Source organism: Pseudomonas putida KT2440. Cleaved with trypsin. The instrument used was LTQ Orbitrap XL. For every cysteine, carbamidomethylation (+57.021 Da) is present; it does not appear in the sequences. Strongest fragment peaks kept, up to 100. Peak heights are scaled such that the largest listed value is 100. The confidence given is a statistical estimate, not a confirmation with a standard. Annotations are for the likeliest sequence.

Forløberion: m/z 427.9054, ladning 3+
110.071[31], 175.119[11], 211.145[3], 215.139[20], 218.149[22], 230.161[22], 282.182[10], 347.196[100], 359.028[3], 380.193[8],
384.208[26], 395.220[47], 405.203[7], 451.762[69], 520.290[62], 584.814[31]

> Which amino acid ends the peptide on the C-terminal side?
Arginine (R)

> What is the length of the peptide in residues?
11 residues.

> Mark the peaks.
110.071 immonium H, 175.119 y1, 215.139 a2, 230.161 y3 2+, 347.196 y9 3+, 380.193 b3, 395.220 y7 2+, 451.762 y8 2+, 520.290 y9 2+, 584.814 y10 2+

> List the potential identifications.
IEHLSGGEKRR - 0.99